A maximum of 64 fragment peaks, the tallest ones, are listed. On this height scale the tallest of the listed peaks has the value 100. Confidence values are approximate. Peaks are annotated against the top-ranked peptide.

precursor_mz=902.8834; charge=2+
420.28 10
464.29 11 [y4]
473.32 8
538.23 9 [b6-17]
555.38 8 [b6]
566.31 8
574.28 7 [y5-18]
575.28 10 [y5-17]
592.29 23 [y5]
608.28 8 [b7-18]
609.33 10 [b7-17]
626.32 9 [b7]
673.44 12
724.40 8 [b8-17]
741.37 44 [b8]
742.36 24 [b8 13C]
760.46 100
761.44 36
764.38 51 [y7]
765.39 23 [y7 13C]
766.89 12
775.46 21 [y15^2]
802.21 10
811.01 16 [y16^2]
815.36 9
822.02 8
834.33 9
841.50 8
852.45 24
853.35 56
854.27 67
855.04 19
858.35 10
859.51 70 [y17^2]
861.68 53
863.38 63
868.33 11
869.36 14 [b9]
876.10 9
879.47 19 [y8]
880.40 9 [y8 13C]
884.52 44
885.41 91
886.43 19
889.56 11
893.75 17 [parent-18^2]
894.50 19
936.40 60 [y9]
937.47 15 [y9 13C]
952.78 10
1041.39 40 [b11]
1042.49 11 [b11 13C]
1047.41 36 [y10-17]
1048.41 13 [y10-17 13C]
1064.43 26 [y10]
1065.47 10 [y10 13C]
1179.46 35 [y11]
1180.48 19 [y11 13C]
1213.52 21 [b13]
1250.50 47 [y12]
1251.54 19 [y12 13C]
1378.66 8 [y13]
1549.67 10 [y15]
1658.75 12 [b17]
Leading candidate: SPAGNQADQGN(deam)GDQTTDK
Conf.: firm
Modified residues: deamidation on N11
Elemental formula: C69H109N23O34
Theoretical neutral mass: 1803.7507 Da
Precursor mass error: +0.8 ppm
Cleavages seen: 13 of 17
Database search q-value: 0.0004
Protein: Mitochondria-eating protein C-terminal domain-containing protein (CGI_10002332, K1PU25)
Organism: Magallana gigas
Measured neutral mass: 1803.752 Da
Order taken from the database: G4-N5, G12-D13, T15-D17

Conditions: The sample was obtained from Magallana gigas. Experimental condition: material: gill mitochondria; extract: phosphoprotein-enriched mitochondrial proteins. Protein cleavage by trypsin. Low-resolution MS/MS; allow 0.5 m/z on fragment masses.